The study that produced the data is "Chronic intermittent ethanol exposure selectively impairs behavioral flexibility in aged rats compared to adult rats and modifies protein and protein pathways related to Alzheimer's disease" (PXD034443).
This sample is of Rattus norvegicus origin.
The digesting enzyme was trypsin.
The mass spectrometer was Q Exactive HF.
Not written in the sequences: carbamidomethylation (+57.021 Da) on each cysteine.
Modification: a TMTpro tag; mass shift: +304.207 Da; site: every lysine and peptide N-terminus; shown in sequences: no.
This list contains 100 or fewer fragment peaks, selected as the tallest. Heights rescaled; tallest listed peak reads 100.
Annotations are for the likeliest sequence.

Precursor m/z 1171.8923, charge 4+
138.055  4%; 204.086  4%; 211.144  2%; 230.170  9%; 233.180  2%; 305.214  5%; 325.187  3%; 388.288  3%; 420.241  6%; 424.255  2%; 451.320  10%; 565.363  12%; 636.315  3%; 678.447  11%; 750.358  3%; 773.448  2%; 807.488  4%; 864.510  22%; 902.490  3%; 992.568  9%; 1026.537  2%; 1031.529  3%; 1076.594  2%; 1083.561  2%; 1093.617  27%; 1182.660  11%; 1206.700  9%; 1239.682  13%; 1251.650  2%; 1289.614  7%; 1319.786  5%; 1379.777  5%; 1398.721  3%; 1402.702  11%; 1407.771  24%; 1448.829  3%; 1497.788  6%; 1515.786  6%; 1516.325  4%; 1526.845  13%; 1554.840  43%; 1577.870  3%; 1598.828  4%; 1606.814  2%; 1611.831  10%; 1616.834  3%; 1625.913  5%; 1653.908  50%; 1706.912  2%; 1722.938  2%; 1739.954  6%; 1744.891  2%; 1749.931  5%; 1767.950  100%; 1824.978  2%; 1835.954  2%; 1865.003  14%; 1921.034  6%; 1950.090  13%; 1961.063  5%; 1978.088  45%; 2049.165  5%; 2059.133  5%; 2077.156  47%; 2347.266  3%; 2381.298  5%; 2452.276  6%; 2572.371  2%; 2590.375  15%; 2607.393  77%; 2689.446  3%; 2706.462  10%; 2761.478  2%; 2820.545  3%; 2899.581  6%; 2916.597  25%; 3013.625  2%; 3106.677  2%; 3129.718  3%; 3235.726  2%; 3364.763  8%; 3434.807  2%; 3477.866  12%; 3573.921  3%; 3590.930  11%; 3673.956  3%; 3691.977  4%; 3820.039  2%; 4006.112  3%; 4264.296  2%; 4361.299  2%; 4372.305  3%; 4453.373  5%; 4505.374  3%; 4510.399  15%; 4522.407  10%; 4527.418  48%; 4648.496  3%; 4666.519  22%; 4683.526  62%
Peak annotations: y1 (451.32), y2 (565.36), y3 (678.45), y4 (807.49), y5 (864.51), y6 (992.57), y7 (1093.62), y8 (1206.70), y9 (1319.79), y10 (1448.83), y11 (1577.87), y12 (1706.91), y13 (1835.95), y19 (2820.55), y21(2+) (1516.33), b1 (420.24), b3 (636.32), b4 (750.36), b5 (1182.66), b6 (1239.68), b8 (1407.77), b9 (1554.84), b10 (1653.91), b11 (1767.95), b12 (1865.00), b13 (1978.09), b14 (2077.16), y7-17 (1076.59), y17-18 (2590.38), y18-18 (2689.45), y20-18 (2899.58), y21-18 (3013.63), b11-18 (1749.93), b13-17 (1961.06), b14-18 (2059.13), b24-18 (3573.92), a8 (1379.78), a9 (1526.85), a10 (1625.91), a11 (1739.95), a13 (1950.09), a14 (2049.17), internal PL (211.14), internal NPL (325.19), internal VNPL (424.26), internal PENK (773.45), internal PENKE (902.49), internal PENKEE (1031.53), tag ion (305.21)
Plausible peptides:
  DSENKGPAFVNPLVPENKEEEELITQGELNK	0.99
Modified residues: only the fixed ones; Chemical formula: C182[13C]28H339N43[15N]8O67; Backbone bonds with an ion: 25 of 30; From protein: Acyl-CoA thioesterase 9 (Acot9, F7ETS0); Observed mass: 4683.540 Da